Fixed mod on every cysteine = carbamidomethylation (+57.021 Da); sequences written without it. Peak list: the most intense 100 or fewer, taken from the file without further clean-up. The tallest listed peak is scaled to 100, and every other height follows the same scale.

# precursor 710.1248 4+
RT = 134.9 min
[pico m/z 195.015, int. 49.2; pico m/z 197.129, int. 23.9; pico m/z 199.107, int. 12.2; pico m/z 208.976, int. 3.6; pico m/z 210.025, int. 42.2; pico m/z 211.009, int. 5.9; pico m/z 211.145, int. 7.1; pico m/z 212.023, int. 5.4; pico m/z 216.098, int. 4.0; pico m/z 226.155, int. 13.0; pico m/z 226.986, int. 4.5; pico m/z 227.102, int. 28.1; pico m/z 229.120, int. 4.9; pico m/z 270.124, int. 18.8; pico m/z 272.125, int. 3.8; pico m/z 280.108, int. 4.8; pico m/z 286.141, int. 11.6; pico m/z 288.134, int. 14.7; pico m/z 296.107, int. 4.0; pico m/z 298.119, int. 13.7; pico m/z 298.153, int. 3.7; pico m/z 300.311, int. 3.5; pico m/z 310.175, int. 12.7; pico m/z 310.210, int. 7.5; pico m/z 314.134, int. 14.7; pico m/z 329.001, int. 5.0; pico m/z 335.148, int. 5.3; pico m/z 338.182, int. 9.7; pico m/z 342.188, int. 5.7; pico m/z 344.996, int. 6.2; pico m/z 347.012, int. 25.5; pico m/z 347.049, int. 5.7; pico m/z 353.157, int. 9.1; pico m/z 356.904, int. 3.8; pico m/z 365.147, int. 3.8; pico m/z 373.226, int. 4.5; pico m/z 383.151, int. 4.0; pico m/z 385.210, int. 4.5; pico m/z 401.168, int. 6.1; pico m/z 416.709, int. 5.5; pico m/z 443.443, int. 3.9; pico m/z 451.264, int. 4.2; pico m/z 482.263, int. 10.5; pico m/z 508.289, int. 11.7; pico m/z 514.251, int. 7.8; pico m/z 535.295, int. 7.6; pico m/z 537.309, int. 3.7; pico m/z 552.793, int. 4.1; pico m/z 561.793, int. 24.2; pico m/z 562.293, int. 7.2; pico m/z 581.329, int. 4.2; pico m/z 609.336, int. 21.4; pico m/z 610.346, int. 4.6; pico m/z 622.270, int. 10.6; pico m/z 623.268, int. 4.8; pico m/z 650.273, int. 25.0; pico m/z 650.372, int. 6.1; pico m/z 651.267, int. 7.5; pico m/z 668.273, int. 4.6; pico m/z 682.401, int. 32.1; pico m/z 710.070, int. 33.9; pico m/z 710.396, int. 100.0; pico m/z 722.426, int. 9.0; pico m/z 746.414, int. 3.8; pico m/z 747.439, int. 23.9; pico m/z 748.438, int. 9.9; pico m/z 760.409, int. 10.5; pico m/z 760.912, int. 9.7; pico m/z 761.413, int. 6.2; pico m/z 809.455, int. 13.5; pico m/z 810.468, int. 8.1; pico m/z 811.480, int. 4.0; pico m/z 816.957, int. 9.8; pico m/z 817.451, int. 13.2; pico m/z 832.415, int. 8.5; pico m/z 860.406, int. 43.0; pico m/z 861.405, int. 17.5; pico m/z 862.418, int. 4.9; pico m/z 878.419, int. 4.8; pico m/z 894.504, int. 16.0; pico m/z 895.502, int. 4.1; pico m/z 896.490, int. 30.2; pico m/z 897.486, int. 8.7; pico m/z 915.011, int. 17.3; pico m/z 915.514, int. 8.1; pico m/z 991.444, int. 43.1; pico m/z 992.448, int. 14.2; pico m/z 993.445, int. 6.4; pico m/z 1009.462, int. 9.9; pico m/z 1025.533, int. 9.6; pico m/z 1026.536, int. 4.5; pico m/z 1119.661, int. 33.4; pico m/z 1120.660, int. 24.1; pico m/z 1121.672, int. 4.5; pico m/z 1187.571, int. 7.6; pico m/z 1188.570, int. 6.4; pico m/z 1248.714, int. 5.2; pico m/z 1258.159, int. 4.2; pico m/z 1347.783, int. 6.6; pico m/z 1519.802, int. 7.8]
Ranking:
- EWSQHPLMPVLGDVEPKFPLNLYK	99%
Calculated mass: 2836.4622 Da | Precursor mass error: +2.8 ppm | Share of listed intensity explained: 40% | Organism: Leishmania tarentolae | Order not shown by the fragments: E1-H5, P6-L7, P9-V10, G12-D13, P16-K17, P19-L20, N21-L22, Y23-K24
Peaks accounted for: int GDV 272.125 | int LGD 286.141 | a2 288.134 | b2-H2O 298.119 | y2 310.175 | int SQH-H2O 335.148 | int PLM 342.188 | int SQH 353.157 | int PKF 373.226 | int VLGD 385.210 | int GDVE 401.168 | int PVLGD 482.263 | y4 537.309 | int PVLGDV 581.329 | y16+++ 610.346 | b5-H2O 650.273 | b5 668.273 | y6 747.439 | y6 iso1 748.438 | y13++ 760.409 | y13++ iso1 760.912 | y13++ iso2 761.413 | y14++ 816.957 | b7-H2O 860.406 | b7-H2O iso1 861.405 | b7 878.419 | y7 894.504 | y7 iso1 895.502 | y16++ 915.011 | y16++ iso1 915.514 | b8-H2O 991.444 | b8-H2O iso1 992.448 | b8-H2O iso2 993.445 | b8 1009.462 | y9 1119.661 | y9 iso1 1120.660 | y9 iso2 1121.672 | b10-H2O 1187.571 | b10-H2O iso1 1188.570 | y10 1248.714 | y11 1347.783 | y13 1519.802

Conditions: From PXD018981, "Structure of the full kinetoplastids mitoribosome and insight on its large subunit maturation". The study covers Leishmania tarentolae and Trypanosoma cruzi cruzi. The digesting enzyme was trypsin. The instrument was Q Exactive, and the fragmentation method was HCD.